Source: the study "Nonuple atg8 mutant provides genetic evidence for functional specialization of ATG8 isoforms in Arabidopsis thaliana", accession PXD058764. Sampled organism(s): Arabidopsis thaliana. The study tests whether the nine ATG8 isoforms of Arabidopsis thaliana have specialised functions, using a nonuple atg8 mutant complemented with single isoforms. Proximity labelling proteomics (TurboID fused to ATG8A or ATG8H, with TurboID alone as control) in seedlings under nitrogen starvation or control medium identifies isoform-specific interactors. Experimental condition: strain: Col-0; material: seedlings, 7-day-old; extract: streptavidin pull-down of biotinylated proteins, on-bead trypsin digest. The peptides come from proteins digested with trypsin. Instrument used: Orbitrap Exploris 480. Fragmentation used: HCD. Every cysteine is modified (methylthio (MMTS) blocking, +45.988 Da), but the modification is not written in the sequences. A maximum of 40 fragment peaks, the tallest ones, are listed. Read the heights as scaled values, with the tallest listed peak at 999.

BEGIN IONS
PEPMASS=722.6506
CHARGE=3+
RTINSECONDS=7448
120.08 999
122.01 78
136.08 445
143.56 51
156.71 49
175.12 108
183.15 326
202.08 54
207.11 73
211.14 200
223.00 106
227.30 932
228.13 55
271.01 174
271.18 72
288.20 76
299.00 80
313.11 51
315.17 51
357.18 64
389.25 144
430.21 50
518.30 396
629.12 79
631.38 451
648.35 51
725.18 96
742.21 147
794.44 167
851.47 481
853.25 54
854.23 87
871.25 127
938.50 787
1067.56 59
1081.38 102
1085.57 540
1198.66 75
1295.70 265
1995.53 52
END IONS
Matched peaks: [(175.12, "y1 +R"), (288.20, "y2 +L"), (389.25, "y3 +T"), (518.30, "y4 +E"), (631.38, "y5 +I"), (794.44, "y6 +Y"), (851.47, "y7 +G"), (938.50, "y8 +S"), (1085.57, "y9 +F"), (1198.66, "y10 +L"), (1295.70, "y11 +P"), (648.35, "y11++"), (299.00, "b2 +CC"), (629.12, "b5 +ESN"), (742.21, "b6 +L"), (871.25, "b7 +E"), (1081.38, "b9 +PL"), (271.18, "y2-NH3"), (1067.56, "y9-H2O"), (725.18, "b6-NH3"), (853.25, "b7-H2O"), (854.23, "b7-NH3"), (122.01, "a1"), (271.01, "a2"), (183.15, "int PL-CO"), (202.08, "int SN"), (211.14, "int PL"), (228.13, "int NL"), (315.17, "int SNL"), (357.18, "int NLE"), (120.08, "imm F"), (136.08, "imm Y")]
What it could be:
  CCESNLEPLFSGYIETLR, 0.99
Elemental formula: C92H144N22O30S4
Theoretical neutral mass: 2164.9302 Da
Bond coverage: 14 of 17
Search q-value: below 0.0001